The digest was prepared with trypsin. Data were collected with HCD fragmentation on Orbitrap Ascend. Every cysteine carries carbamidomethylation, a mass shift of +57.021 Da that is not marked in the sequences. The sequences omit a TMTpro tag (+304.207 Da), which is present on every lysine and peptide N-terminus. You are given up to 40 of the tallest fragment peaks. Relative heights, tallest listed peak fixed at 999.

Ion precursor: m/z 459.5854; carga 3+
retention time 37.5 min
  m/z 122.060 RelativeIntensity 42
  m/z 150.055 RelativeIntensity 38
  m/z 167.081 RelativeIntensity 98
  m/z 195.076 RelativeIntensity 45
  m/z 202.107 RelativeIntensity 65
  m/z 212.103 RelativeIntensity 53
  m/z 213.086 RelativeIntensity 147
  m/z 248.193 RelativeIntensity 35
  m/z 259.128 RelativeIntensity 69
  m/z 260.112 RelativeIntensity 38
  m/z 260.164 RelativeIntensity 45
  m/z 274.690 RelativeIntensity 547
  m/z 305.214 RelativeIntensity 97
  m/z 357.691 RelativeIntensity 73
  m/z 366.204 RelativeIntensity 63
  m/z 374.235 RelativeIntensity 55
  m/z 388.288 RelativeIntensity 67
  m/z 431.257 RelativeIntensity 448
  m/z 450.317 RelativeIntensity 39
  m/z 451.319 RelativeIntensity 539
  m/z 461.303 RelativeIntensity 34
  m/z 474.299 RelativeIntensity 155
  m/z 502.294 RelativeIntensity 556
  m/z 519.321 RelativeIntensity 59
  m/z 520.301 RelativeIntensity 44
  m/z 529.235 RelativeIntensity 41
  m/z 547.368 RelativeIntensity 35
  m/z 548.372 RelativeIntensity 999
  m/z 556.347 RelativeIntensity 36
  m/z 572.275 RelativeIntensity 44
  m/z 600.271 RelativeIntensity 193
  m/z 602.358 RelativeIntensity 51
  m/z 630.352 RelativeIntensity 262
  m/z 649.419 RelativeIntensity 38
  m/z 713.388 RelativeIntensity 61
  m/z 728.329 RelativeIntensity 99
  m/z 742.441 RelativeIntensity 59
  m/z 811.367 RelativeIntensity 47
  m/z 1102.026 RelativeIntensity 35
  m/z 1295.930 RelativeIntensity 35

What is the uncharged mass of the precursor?
Take the m/z, subtract 1.00728, multiply what remains by 3, and you get 1375.734 Da.

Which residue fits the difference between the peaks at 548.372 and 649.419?
Measured gap 101.047 versus residue mass 101.048: a match to threonine (T).

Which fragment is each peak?
451.319 is y1 +K | 548.372 is y2 +P | 274.690 is y2 2+ | 649.419 is y3 +T | 529.235 is b2 +S[Phospho]G | 600.271 is b3 +A | 728.329 is b4 +Q | 431.257 is b2-H3PO4 | 502.294 is b3-H3PO4 | 630.352 is b4-H3PO4 | 811.367 is b5-H2O | 572.275 is a3 | 305.214 is cleaved tag

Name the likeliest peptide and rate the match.
S[Phospho]GAQTPK
How sure: secure

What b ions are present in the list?
b2, b3 and b4.

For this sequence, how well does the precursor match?
The computed m/z is 459.5859; the error is therefore -1.0 ppm.

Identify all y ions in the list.
y1, y2 and y3.

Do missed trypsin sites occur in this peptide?
No missed sites.